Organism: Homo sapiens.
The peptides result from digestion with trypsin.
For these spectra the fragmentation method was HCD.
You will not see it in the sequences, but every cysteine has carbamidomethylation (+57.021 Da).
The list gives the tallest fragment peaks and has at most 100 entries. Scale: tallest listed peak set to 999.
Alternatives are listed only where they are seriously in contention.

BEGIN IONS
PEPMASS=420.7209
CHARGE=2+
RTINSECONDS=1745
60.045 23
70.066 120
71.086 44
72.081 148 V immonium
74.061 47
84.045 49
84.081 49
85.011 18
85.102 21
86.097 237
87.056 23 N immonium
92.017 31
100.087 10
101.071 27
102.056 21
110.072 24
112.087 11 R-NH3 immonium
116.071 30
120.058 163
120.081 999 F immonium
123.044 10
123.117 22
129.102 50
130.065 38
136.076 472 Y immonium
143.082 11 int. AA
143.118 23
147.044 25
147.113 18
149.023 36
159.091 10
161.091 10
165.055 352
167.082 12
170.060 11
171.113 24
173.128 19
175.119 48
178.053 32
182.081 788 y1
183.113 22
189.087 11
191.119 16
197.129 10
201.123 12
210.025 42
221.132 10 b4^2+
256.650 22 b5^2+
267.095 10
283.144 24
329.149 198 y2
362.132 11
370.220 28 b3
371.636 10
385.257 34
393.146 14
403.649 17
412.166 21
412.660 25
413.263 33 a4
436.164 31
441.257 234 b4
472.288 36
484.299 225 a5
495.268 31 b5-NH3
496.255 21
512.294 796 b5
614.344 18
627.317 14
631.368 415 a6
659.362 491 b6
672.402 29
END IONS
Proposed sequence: RVNAAFY - more likely than not